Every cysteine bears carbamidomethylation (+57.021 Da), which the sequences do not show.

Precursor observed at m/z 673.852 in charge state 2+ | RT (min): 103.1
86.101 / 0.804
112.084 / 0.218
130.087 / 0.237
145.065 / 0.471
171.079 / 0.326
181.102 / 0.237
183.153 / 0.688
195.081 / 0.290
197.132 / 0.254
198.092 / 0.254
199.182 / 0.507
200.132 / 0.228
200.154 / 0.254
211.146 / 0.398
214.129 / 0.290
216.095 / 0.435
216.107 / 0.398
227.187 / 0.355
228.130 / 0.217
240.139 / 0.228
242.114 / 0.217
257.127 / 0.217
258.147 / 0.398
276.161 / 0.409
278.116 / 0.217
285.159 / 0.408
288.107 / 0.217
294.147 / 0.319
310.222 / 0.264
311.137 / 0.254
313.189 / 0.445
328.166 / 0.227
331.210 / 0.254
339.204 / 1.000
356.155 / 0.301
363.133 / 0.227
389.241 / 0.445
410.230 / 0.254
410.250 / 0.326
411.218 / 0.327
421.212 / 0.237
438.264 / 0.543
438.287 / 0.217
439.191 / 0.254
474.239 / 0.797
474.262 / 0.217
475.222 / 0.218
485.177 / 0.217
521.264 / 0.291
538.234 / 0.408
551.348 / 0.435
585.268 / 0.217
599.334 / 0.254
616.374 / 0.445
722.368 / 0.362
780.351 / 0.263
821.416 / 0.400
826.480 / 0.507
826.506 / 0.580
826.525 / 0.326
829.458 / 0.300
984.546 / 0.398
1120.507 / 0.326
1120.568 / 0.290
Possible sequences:
1. SGAM[+15.9949]SAPIQVLEK (0.99)
Mods: oxidation on M4
Theoretical neutral mass: 1345.6912 Da
Intensity explained: 15%
Bond coverage: 6 of 12
Source protein: Protein translocase subunit SecD (secD, O26074)
Taxon: Helicobacter pylori
Order not shown by the fragments: S1-A3, S5-A6, P7-I8, Q9-V10, E12-K13
Annotation:
y2	276.16
y3	389.24
y5	616.37
y7	826.51
b3	216.10
b4	363.13
y1-NH3	130.09
y2-H2O	258.15
y5-NH3	599.33

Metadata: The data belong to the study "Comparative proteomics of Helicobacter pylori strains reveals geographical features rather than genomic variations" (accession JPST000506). The sample: organism: Helicobacter pylori. Proteolytic enzyme: trypsin.